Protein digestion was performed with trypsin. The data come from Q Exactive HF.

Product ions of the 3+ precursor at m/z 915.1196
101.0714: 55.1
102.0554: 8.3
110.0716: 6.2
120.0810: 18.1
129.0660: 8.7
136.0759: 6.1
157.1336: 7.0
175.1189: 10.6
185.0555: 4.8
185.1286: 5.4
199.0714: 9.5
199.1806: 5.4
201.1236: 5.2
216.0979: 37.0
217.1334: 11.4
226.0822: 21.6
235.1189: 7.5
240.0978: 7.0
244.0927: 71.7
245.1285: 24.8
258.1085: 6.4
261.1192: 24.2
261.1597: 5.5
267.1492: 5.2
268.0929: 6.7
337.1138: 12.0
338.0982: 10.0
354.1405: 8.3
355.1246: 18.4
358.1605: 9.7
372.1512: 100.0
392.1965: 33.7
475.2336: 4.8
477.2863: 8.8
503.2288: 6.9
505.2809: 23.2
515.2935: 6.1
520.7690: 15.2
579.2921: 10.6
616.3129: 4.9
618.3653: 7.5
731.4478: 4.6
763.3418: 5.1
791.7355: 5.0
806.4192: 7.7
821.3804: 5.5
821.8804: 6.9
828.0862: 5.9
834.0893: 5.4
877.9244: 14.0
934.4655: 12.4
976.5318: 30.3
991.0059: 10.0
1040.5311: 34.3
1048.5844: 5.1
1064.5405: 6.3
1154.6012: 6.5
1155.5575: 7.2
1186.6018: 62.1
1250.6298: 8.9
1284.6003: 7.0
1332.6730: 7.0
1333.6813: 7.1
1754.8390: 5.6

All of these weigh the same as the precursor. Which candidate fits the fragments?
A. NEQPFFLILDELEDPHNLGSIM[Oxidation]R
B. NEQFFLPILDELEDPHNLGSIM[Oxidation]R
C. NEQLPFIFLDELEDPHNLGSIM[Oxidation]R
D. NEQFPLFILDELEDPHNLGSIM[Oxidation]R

NEQPFFLILDELEDPHNLGSIM[Oxidation]R, candidate A. The b and y ions that match come to 18 for A, 15 for B, 14 for C and 16 for D.

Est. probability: 99%
Peak annotations:
101.0714	immonium Q
102.0554	immonium E
110.0716	immonium H
120.0810	immonium F
175.1189	y1
201.1236	SI internal
216.0979	a2
217.1334	PF-CO internal
226.0822	b2-H2O
235.1189	PH internal
240.0978	EQ-H2O internal
244.0927	b2
245.1285	PF internal
258.1085	EQ internal
261.1597	FL internal
354.1405	b3-H2O
355.1246	b3-NH3
358.1605	LDE internal
372.1512	b3
392.1965	PFF internal
505.2809	PFFL internal
515.2935	y5-CH4SO
520.7690	y9 2+
579.2921	y5
618.3653	PFFLI internal
731.4478	PFFLIL internal
763.3418	b6
806.4192	y7
821.3804	y14 2+
821.8804	y14 2+ M+1
834.0893	y21 3+
877.9244	y15 2+
934.4655	y16 2+
976.5318	y9-CH4SO
991.0059	y17 2+
1040.5311	y9
1064.5405	y18 2+
1154.6012	y20-CH4SO 2+
1155.5575	y10
1186.6018	y20 2+
1250.6298	y21 2+
1284.6003	y11
1333.6813	y12-CH4SO
1754.8390	y15